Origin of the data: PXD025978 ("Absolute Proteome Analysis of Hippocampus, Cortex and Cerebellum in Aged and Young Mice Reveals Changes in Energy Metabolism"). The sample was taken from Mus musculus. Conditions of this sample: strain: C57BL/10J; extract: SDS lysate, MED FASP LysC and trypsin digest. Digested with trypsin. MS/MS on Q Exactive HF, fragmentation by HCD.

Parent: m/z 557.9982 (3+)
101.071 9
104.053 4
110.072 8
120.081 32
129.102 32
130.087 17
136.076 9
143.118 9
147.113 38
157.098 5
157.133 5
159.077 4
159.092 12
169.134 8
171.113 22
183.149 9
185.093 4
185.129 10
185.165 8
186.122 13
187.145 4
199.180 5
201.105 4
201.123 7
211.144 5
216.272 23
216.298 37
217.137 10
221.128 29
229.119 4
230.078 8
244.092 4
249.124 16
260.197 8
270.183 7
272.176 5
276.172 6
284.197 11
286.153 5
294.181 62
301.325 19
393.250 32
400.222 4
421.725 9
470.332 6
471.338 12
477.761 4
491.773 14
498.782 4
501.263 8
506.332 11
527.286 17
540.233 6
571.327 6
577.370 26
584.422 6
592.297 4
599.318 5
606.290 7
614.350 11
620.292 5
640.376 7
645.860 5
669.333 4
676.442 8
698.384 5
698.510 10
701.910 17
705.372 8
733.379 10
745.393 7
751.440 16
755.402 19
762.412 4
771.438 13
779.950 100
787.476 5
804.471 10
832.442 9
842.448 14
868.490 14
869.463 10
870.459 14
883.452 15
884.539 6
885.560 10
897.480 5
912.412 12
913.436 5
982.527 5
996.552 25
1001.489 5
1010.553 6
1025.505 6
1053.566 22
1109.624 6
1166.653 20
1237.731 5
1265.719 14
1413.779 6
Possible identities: {"IGVLRVDDQVAIVFK": "99%"}
Modifications: none | Precursor mass error: +0.5 ppm | Bonds covered: 10 of 14 | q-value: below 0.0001 | Species: Mus musculus | Neutral mass: 1670.973 Da
Fragment matches:
| m/z | ion |
|---|---|
| 101.071 | immonium Q |
| 120.081 | immonium F |
| 129.102 | y1-H2O |
| 130.087 | y1-NH3 |
| 143.118 | a2 |
| 147.113 | y1 |
| 171.113 | b2 |
| 270.183 | b3 |
| 276.172 | y2-H2O |
| 284.197 | int(VAI) |
| 294.181 | y2 |
| 393.250 | y3 |
| 498.782 | b9²⁺ |
| 506.332 | y4 |
| 577.370 | y5 |
| 640.376 | b12²⁺ |
| 676.442 | y6 |
| 701.910 | y12²⁺ |
| 751.440 | y13²⁺ |
| 771.438 | y14-NH3²⁺ |
| 779.950 | y14²⁺ |
| 787.476 | y7-NH3 |
| 868.490 | b8 |
| 996.552 | b9 |
| 1166.653 | b11 |